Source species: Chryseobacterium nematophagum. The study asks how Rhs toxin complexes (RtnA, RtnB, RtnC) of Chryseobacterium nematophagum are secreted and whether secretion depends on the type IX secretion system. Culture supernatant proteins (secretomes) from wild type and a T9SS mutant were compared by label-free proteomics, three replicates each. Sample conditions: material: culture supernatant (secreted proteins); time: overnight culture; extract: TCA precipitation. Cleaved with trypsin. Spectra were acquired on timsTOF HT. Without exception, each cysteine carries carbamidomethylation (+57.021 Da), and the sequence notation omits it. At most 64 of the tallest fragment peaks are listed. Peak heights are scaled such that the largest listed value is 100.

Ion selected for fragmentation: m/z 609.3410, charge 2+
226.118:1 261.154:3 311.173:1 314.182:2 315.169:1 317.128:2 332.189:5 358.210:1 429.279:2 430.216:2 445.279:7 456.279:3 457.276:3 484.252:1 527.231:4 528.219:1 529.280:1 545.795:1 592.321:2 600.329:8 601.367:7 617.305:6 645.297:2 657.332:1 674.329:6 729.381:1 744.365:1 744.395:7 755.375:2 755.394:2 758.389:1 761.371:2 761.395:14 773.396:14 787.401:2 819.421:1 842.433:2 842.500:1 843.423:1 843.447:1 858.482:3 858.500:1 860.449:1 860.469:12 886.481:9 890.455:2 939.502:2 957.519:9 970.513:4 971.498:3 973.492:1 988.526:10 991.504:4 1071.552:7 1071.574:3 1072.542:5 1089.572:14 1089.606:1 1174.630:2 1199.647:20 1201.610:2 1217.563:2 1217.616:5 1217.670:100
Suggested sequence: KTQVCGVLANK - 0.99
Modifications: only the fixed ones
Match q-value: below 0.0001
Precursor neutral mass: 1216.667 Da
What each peak is:
- y2, 261.154
- y3-H2O, 314.182
- y3-NH3, 315.169
- int VCG, 317.128
- y3, 332.189
- b3, 358.210
- a4, 429.279
- y4, 445.279
- b4, 457.276
- parent-H2O++, 600.329
- y6, 601.367
- b5, 617.305
- b6, 674.329
- y7-NH3, 744.365
- b7-H2O, 755.394
- y7, 761.395
- b7, 773.396
- y8-NH3, 843.447
- a8, 858.482
- y8, 860.469
- b8, 886.481
- b9-H2O, 939.502
- b9, 957.519
- y9-NH3, 971.498
- y9, 988.526
- b10, 1071.552
- y10-NH3, 1072.542
- y10, 1089.572
- parent, 1217.670